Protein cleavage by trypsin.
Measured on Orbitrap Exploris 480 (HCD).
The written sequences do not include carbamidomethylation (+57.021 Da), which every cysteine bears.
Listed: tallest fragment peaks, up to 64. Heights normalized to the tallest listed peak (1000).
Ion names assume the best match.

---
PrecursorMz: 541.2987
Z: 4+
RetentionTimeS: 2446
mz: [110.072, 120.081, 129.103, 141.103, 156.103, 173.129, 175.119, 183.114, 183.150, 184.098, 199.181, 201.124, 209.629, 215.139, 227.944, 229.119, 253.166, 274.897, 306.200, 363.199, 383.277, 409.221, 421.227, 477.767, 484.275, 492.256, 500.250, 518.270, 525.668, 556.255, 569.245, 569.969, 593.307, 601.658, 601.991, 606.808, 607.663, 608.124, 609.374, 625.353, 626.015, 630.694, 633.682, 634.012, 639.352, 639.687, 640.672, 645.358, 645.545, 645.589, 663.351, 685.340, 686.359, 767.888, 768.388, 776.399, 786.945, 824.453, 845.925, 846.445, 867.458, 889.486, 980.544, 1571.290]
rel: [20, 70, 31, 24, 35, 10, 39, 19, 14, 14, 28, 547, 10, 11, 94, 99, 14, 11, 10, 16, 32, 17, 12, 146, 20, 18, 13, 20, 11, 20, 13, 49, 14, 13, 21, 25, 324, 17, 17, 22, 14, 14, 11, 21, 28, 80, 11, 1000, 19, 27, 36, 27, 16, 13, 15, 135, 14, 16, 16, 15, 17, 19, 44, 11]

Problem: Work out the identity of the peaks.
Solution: 175.119 is y1 +R, 363.199 is y3 +ST, 685.340 is y6 +NAH, 421.227 is y7 2+ +R, 477.767 is y8 2+ +L, 606.808 is y10 2+ +EE, 663.351 is y11 2+ +L, 776.399 is y13 2+ +PE, 569.969 is y14 3+ +R, 607.663 is y15 3+ +L, 645.358 is y16 3+ +L, 229.119 is b2 +DI, 306.200 is b5 2+ +LLR, 767.888 is y13-NH3 2+, 201.124 is a2, 383.277 is internal-LLR, 110.072 is imm. H, 768.388 is y13-NH3 2+ isotope

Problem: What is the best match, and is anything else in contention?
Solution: DILLRPELEELRNAHSTR [99%]

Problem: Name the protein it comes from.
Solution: NADH-cytochrome b5 reductase (CYB5R3, A0A0P6JL70, Heterocephalus glaber), residues 215 to 232; the same sequence is also encoded elsewhere (other genes: 2).

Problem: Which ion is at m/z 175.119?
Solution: m/z 175.119 = y1; the last residue (R), charge 1+.